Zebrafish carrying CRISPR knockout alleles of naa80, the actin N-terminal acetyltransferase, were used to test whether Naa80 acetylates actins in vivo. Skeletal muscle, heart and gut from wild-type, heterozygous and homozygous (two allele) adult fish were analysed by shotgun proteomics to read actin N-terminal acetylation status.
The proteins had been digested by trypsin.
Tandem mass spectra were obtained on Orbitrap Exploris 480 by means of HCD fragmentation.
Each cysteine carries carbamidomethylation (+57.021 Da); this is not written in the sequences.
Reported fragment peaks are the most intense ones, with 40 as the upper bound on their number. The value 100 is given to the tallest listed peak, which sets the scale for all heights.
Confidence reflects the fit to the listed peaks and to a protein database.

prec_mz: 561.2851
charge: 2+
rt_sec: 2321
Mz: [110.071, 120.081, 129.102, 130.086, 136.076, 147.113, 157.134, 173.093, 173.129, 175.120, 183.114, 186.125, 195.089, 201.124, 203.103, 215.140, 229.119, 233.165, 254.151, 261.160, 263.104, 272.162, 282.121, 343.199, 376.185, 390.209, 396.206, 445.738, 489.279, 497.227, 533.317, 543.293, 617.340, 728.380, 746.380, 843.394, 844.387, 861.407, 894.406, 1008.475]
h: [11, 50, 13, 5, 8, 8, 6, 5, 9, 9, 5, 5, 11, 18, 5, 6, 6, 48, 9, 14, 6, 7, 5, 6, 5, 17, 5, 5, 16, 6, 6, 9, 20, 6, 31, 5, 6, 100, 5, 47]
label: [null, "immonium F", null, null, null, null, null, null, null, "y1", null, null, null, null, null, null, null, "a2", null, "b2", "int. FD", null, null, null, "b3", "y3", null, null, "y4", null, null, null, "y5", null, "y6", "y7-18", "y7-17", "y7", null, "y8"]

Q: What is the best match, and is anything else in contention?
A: IFDEQVSQR (99%)

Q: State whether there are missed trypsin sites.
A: No.

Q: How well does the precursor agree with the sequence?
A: The calculated m/z is 561.2829, so the error is +3.9 ppm.